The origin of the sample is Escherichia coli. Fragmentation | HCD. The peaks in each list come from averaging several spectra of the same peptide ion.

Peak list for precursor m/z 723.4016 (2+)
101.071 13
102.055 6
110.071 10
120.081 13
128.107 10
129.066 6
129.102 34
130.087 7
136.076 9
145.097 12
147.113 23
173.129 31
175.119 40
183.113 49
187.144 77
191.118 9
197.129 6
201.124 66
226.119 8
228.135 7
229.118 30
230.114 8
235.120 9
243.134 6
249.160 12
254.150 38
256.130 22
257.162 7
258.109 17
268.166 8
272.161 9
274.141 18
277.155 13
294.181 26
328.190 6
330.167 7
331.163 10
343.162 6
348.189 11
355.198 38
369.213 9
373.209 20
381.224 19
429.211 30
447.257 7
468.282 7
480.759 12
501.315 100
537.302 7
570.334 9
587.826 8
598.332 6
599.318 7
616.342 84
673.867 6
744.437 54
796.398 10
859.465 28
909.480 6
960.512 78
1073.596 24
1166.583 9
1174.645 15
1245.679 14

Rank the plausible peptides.
1. VTATITDKN[+0.9840]GAVVR - firm, 99%

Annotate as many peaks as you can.
y5 501.315, y6 616.342, y9 960.512, b2 201.124, y7 744.437, b2-H2O 183.113, y1 175.119, b4-H2O 355.198, b3-H2O 254.150, a2 173.129, y8 859.465, y10 1073.596, int. TAT-H2O 256.130, b4 373.209, int. TAT 274.141, y11 1174.645, y12 1245.679, int. GA-CO 101.071, y9 2+ 480.759, b3 272.161, y11 2+ 587.826, y6-NH3 599.318, b5-H2O 468.282, y2-NH3 257.162, int. GAV 228.135, y10 2+ 537.302, int. ITD 330.167, y13 2+ 673.867, int. GA 129.066, int. N[+0.9840]GAV 343.162

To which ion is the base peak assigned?
At m/z 501.315: y5, corresponding to the last 5 residues (GAVVR), charge 1+.